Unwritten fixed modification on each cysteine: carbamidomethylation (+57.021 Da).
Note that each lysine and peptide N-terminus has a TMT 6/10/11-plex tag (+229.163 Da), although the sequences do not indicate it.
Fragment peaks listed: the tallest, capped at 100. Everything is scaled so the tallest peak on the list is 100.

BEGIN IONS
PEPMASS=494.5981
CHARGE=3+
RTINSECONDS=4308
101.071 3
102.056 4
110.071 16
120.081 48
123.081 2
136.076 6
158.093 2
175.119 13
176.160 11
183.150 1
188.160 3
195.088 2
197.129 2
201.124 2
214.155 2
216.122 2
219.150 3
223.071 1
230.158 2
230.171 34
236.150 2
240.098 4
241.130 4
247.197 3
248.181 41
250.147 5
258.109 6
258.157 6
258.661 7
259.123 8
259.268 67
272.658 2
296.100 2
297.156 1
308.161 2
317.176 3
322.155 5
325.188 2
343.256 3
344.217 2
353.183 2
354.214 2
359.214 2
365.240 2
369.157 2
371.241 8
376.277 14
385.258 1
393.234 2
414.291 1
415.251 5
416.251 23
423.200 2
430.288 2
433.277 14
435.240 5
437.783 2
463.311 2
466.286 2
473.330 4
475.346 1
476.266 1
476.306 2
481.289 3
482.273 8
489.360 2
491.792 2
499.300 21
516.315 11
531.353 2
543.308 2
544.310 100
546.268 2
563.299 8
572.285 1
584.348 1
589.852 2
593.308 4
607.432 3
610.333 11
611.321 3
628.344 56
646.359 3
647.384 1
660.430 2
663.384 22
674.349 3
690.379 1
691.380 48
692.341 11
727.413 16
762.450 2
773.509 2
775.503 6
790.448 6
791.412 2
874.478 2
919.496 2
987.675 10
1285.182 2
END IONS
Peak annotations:
101.071,Imm-Q
102.056,Imm-E
120.081,Imm-F
158.093,y1-NH3
175.119,y1
230.171,cleaved tag
258.157,y2-CH4SO
322.155,y2
371.241,y3-CH4SO
416.251,b1
435.240,y3
499.300,y4-CH4SO
516.315,a2
544.310,b2
546.268,y4-NH3
563.299,y4
628.344,y5-CH4SO
663.384,a3
674.349,b3-NH3
691.380,b3
692.341,y5
727.413,y6-CH4SO
762.450,a4
790.448,b4
791.412,y6
874.478,y7-CH4SO
919.496,b5
Putative peptide: WQFVEQIM[Oxidation]R
Match confidence: 99%
Other candidates: none
Theoretical neutral mass: 1480.7700 Da; Bond coverage: 8 of 8

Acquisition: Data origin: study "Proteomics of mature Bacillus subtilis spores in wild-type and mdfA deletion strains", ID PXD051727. Derived from Bacillus subtilis PY79. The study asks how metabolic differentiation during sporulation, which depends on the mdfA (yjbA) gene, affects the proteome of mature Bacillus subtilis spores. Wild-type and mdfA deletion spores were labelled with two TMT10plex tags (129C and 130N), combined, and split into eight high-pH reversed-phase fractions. The sample: strain: PY79; material: mature spores; extract: high pH reversed-phase peptide fraction; fraction: 7. The protease here was trypsin. The instrument in this experiment was Orbitrap Fusion.